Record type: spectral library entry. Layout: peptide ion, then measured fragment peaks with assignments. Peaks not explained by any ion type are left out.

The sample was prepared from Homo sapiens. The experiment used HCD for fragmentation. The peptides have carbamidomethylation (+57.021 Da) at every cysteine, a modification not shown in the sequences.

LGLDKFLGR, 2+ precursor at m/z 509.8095
143.119  13 [a2];
171.113  20 [b2];
175.119  11 [y1];
229.119  2 [internal LD];
232.141  13 [y2];
244.130  12 [internal DK];
261.161  2 [internal FL];
284.198  6 [b3];
286.141  8 [internal GLD];
310.699  12 [y5++];
345.226  26 [y3];
368.212  19 [y6++];
391.202  2 [internal DKF];
399.226  14 [b4];
424.755  27 [y7++];
444.260  2 [y8-H2O++];
453.265  100 [y8++];
492.295  75 [y4];
500.802  11 [prec-H2O++];
527.318  2 [b5];
620.390  58 [y5];
656.377  2 [b6-H2O];
674.389  6 [b6];
718.397  2 [y6-NH3];
735.417  66 [y6];
787.477  2 [b7];
848.505  13 [y7];
905.523  23 [y8]
Certainty: secure, 99%